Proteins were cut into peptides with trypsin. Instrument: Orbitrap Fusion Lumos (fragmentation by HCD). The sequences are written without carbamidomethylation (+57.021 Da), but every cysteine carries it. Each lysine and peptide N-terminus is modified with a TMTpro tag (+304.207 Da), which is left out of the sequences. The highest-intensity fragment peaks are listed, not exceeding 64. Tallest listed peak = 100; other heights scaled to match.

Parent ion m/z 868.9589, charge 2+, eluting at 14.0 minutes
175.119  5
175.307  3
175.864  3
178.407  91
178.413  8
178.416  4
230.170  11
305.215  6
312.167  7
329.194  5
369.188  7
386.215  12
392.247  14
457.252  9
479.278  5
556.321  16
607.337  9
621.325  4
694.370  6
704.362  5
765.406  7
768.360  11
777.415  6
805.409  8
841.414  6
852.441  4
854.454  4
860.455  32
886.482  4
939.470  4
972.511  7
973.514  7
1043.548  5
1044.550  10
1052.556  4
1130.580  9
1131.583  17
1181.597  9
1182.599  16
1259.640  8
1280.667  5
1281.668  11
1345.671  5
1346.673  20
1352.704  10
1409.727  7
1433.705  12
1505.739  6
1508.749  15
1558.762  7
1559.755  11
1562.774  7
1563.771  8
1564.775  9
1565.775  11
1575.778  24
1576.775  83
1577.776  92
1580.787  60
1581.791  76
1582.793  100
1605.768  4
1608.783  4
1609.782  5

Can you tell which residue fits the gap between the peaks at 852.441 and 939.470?
The match is serine (S): gap 87.029, residue mass 87.032.

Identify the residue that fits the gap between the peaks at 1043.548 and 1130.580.
The distance between the peaks is 87.032, which fits the residue mass of serine (S), 87.032.

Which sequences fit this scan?
SSQSASSLEVAGPGR (0.99)

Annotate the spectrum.
* 175.119 = y1
* 305.215 = cleaved tag
* 312.167 = y3-17
* 329.194 = y3
* 369.188 = y4-17
* 386.215 = y4
* 392.247 = b1
* 457.252 = y5
* 479.278 = b2
* 556.321 = y6
* 607.337 = b3
* 694.370 = b4
* 765.406 = b5
* 852.441 = b6
* 939.470 = b7
* 972.511 = y10
* 973.514 = y10 iso1
* 1043.548 = y11
* 1052.556 = b8
* 1130.580 = y12
* 1181.597 = b9
* 1280.667 = b10
* 1345.671 = y14

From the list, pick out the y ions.
y1, y3, y4, y5, y6, y10, y11, y12 and y14.

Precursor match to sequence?
m/z calculated: 868.9585. Resulting error: +0.4 ppm.

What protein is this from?
Breast cancer anti-estrogen resistance protein 1 (BCAR1, P56945), residues 437 to 451.

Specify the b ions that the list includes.
b1, b2, b3, b4, b5, b6, b7, b8, b9 and b10.